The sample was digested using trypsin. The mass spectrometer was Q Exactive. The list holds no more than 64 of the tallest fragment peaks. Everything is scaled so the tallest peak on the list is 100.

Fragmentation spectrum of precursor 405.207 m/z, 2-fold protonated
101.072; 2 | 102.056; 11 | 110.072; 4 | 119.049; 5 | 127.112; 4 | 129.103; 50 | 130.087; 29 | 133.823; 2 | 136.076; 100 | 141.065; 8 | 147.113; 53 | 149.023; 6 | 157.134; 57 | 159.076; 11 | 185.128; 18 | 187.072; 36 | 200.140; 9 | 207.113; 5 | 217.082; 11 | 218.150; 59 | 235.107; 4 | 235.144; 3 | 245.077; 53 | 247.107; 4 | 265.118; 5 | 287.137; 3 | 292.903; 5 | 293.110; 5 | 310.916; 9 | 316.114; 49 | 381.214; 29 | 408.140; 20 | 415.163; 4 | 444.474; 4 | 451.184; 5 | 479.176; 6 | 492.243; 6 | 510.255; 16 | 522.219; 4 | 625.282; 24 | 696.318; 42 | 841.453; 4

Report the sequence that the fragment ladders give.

Precursor m/z = 405.207, charge = 2+, neutral mass = 808.399 Da.

y-ion ladder, read starting at the C-terminus, from H2O plus a proton (19.018):
y1 147.113: +128.095 = K
y2 218.150: +71.037 = A
y3 381.214: +163.064 = Y
y4 510.255: +129.041 = E
y5 625.282: +115.027 = D
y6 696.318: +71.036 = A
What is left from the last y ion to MH+: 113.09 = L/I

This spectrum was matched to LADEYAK, which has a computed mass of 808.397 Da. The ladders do not distinguish L from I.

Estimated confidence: very high
What each peak is: {"Y immonium": 136.076, "y2+": 218.150, "a2+": 157.134, "DE internal": 245.077, "y1+": 147.113, "y1-H2O+": 129.103, "ADE internal": 316.114, "y6+": 696.318, "AD internal": 187.072, "y1-NH3+": 130.087, "y3+": 381.214, "y5+": 625.282, "DEY internal": 408.140, "b2+": 185.128, "y4+": 510.255, "AD-CO internal": 159.076, "E immonium": 102.056, "DE-CO internal": 217.082, "y2-H2O+": 200.140, "y4-H2O+": 492.243, "ADEY internal": 479.176, "EY internal": 293.110, "EY-CO internal": 265.118, "YA-CO internal": 207.113, "YA internal": 235.107}